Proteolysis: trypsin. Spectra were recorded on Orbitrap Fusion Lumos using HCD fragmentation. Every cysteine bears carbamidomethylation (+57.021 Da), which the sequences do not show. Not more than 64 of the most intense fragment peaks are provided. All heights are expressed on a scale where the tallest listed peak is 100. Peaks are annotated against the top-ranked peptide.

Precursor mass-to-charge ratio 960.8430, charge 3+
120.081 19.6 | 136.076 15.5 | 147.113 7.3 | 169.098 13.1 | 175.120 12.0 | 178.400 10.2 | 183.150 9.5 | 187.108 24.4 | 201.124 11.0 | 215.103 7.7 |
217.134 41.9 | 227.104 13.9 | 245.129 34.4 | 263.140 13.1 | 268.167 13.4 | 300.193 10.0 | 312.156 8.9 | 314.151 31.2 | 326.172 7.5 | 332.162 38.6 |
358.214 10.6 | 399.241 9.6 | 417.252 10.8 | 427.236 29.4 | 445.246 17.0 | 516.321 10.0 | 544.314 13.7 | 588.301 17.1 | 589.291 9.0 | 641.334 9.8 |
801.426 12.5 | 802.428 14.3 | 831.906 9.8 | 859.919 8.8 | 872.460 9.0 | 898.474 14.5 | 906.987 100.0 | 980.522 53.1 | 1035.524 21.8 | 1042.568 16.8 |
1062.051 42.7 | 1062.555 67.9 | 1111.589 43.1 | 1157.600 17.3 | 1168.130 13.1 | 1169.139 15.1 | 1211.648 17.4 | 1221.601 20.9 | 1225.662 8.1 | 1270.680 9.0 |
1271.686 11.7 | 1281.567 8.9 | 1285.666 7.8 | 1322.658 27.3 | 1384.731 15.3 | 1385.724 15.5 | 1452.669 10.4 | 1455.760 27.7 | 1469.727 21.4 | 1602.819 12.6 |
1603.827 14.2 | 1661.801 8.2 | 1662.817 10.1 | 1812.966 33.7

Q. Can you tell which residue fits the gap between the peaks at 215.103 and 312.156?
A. For a gap of 97.053, the match is proline (P), with residue mass 97.053.

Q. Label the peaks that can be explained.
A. immonium F 120.08, immonium Y 136.08, y1 147.11, PA internal 169.10, a2 187.11, SI internal 201.12, b2 215.10, PF-28 internal 217.13, PF internal 245.13, VY internal 263.14, SIV internal 300.19, b3 312.16, PFS-18 internal 314.15, PFS internal 332.16, FPL internal 358.21, PFSI internal 445.25, PFSIV internal 544.31, y6 588.30, b6-18 641.33, y8 801.43, y17-17^2 898.47, y17^2 906.99, y18^2 980.52, y10 1042.57, y19^2 1062.05, y19^2 13C 1062.56, y20^2 1111.59, y11 1157.60, y21^2 1168.13, y22^2 1211.65, y12 1270.68, y12 13C 1271.69, y13 1384.73, y13 13C 1385.72, y14 1455.76, y15 1602.82, y15 13C 1603.83, y17 1812.97

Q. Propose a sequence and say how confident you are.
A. DVPFSIVYFPLFANLDQLGRPASGEK
Conf.: 99%
Not ruled out: none found